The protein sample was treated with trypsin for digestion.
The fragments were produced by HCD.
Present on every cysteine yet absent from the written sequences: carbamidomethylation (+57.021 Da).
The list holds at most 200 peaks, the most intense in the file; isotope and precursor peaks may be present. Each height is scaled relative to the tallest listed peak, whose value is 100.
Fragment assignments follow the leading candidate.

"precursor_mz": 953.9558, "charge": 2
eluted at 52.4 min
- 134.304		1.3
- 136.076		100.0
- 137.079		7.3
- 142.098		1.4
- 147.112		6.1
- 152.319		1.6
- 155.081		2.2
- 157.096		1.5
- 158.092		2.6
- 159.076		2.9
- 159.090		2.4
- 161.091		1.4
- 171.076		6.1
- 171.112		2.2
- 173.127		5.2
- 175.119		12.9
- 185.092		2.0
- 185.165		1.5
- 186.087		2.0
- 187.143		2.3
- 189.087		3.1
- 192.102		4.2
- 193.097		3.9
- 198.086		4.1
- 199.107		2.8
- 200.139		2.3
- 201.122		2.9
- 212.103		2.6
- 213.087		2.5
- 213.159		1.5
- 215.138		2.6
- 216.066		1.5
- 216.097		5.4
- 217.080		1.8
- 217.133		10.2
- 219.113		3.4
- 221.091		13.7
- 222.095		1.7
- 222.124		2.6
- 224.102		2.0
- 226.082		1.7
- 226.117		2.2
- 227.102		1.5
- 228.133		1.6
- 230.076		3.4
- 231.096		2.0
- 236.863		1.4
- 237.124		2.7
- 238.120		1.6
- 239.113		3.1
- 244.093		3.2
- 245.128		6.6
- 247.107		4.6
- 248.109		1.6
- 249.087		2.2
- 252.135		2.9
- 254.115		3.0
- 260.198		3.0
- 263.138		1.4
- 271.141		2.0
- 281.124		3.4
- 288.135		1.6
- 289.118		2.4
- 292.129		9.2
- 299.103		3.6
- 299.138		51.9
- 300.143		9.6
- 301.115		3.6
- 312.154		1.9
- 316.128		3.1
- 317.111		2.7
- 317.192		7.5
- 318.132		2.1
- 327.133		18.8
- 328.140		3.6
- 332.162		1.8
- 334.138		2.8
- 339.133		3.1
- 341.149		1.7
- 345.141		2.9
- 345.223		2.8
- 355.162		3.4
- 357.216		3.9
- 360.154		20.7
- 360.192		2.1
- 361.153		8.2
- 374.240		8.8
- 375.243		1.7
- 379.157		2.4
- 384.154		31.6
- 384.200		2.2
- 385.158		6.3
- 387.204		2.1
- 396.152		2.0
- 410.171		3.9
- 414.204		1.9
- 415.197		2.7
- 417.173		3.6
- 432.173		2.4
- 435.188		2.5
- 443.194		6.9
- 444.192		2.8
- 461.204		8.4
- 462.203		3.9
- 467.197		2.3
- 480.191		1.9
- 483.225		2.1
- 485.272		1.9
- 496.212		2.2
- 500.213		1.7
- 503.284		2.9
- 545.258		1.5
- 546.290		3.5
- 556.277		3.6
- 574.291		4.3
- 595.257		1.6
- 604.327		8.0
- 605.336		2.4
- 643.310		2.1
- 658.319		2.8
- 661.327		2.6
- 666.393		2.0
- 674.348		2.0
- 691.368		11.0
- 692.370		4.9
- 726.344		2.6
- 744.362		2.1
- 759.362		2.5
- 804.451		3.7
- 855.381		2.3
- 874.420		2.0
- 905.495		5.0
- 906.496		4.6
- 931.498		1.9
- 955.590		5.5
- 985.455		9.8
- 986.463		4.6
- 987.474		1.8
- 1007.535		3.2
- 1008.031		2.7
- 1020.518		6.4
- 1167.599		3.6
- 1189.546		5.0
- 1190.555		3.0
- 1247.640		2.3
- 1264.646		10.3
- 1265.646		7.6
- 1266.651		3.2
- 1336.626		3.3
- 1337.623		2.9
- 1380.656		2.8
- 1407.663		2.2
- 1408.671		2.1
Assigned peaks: 147.112 y1; 260.198 y2; 374.240 y3; 503.284 y4; 604.327 y5; 691.368 y6; 804.451 y7; 905.495 y8; 1020.518 y9; 1167.599 y10; 1264.646 y11; 327.133 b2; 384.154 b3; 357.216 y3-NH3; 485.272 y4-H2O; 674.348 y6-NH3; 1247.640 y11-NH3; 299.138 a2; 159.076 AS internal; 161.091 ST-CO internal; 171.076 ST-H2O internal; 171.112 TP-CO internal; 187.143 TL-CO internal; 189.087 ST internal; 193.097 YG-CO internal; 198.086 GAS-H2O internal; 199.107 TP internal; 200.139 NL-CO internal; 213.087 TE-H2O internal; 215.138 TL internal; 216.097 GAS internal; 217.080 DT internal; 217.133 PF-CO internal; 221.091 YG internal; 226.082 EN-H2O internal; 228.133 NL internal; 231.096 TE internal; 244.093 EN internal; 245.128 PF internal; 292.129 YGA internal; 318.132 STE internal; 345.141 TEN internal; 360.154 PFD internal; 432.173 STEN internal; 461.204 TPFD internal; 574.291 PFDTL internal; 136.076 immonium Y; 137.079 immonium Y 13C; 222.095 YG internal 13C; 300.143 a2 13C; 328.140 b2 13C; 375.243 y3 13C; 385.158 b3 13C; 462.203 TPFD internal 13C; 605.336 y5 13C; 692.370 y6 13C; 906.496 y8 13C; 1265.646 y11 13C; 1266.651 y11 13C2
Call: YYGASTPFDTLSTENLK
ID confidence: near certain
PTMs: none; Molecular formula: C86H127N19O30; Matched intensity: 63%; Observed mass: 1905.897 Da; Stretches of unproven order: A4-T6
Probable second peptide in the scan: SIDGGAAFGFPETPEDAAR, charge 2, m/z 954.44; its peaks: 175.119 y1; 201.122 b2; 317.192 y3; 658.319 y6; 759.362 y7; 985.455 y9; 1189.546 y11; 1336.626 y12; 1407.663 y13